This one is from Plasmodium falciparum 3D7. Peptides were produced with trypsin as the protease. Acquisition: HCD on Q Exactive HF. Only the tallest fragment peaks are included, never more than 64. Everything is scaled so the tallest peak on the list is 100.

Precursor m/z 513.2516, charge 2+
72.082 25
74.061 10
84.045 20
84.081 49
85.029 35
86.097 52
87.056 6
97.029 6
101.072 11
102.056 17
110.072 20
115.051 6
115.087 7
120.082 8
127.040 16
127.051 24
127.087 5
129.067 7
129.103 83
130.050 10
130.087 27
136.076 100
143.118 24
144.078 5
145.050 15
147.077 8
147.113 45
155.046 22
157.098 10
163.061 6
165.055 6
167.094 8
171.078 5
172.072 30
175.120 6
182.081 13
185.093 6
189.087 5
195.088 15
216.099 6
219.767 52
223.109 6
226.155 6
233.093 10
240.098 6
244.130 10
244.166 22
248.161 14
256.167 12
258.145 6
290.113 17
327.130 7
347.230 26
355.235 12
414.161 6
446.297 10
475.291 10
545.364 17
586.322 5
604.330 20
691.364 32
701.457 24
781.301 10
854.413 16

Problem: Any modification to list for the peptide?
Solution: No, nothing to report.

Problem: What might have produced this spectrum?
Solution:
1) GNYSEQSIK [99%]

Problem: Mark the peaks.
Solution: [(84.05, "Imm-E-H2O"), (84.08, "Imm-K-NH3"), (86.10, "Imm-L/I"), (87.06, "Imm-N"), (101.07, "Imm-Q"), (102.06, "Imm-E"), (129.10, "y1-H2O"), (130.09, "y1-NH3"), (136.08, "Imm-Y"), (144.08, "a2"), (147.11, "y1"), (155.05, "b2-NH3"), (172.07, "b2"), (347.23, "y3"), (475.29, "y4"), (586.32, "y5-H2O"), (604.33, "y5"), (691.36, "y6")]

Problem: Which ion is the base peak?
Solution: The m/z 136.076 peak is Imm-Y, meaning the immonium ion of tyrosine.

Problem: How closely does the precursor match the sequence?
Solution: The deviation from the calculated m/z of 513.2485 is +6.0 ppm.

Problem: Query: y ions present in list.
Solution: y1, y3, y4, y5 and y6.

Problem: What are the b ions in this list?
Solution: b2.